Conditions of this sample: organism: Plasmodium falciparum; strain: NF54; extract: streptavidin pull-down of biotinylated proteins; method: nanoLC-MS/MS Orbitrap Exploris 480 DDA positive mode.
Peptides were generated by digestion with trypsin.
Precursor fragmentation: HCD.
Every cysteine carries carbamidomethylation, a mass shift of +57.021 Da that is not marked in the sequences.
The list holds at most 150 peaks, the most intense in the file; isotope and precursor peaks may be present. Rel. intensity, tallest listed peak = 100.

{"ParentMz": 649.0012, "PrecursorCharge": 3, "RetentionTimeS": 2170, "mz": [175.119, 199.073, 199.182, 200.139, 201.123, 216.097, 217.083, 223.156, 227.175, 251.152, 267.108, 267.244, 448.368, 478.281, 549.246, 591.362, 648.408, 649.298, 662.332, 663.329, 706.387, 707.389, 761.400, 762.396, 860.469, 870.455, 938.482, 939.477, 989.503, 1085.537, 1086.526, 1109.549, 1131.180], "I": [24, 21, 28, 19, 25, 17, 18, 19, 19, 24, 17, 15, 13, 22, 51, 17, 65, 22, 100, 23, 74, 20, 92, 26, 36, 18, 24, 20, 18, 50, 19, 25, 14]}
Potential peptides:
#1 HIINIDYSEVVLENMR | near certain
PTMs: none
Elemental formula: C85H137N23O27S
Monoisotopic mass: 1943.9775 Da
Bond coverage: 10 of 15
Precursor neutral mass: 1943.982 Da
Peak identities: 175.119 y1+, 549.246 y4+, 662.332 y5+, 761.400 y6+, 860.469 y7+, 989.503 y8+, 251.152 b2+, 478.281 b4+, 591.362 b5+, 706.387 b6+, 1085.537 b9+, 938.482 b8-H2O+, 223.156 a2+, 199.073 int(SE-H2O), 199.182 int(II-CO), 217.083 int(SE), 227.175 int(II), 707.389 b6+ 13C